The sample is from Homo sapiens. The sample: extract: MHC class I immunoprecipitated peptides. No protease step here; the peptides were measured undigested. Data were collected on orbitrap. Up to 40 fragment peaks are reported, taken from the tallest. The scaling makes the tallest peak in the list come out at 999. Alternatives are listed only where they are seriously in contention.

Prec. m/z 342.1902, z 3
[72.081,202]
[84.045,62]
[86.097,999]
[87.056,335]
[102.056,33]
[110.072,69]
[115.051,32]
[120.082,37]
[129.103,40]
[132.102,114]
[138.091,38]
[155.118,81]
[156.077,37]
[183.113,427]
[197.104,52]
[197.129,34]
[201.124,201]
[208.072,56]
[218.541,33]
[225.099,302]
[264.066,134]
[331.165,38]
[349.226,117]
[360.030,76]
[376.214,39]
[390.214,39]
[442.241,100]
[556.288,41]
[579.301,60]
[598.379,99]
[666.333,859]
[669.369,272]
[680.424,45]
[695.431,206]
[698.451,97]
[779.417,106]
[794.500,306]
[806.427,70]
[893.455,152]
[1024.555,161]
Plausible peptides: {"SHIRGDINI": "98%"}
Chemical formula: C43H73N15O14
Calculated mass: 1023.5461 Da
Mass error: +2.6 ppm
Explained intensity: 57%
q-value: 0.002
Precursor neutral mass: 1023.549 Da
Residues the ladder does not order: S1-H2, I3-D6
What each peak is:
[72.081,202] (unknown)
[84.045,62] (unknown)
[86.097,999] (L/I immonium)
[87.056,335] (N immonium)
[102.056,33] (unknown)
[110.072,69] (H immonium)
[115.051,32] (unknown)
[120.082,37] (unknown)
[129.103,40] (unknown)
[132.102,114] (y1+)
[138.091,38] (unknown)
[155.118,81] (unknown)
[156.077,37] (unknown)
[183.113,427] (unknown)
[197.104,52] (a2+)
[197.129,34] (unknown)
[201.124,201] (unknown)
[208.072,56] (unknown)
[218.541,33] (unknown)
[225.099,302] (b2+)
[264.066,134] (unknown)
[331.165,38] (unknown)
[349.226,117] (unknown)
[360.030,76] (unknown)
[376.214,39] (unknown)
[390.214,39] (b7++)
[442.241,100] (int. IRGD)
[556.288,41] (unknown)
[579.301,60] (unknown)
[598.379,99] (unknown)
[666.333,859] (b6+)
[669.369,272] (y6-H2O+)
[680.424,45] (unknown)
[695.431,206] (unknown)
[698.451,97] (unknown)
[779.417,106] (b7+)
[794.500,306] (unknown)
[806.427,70] (unknown)
[893.455,152] (b8+)
[1024.555,161] (precursor+)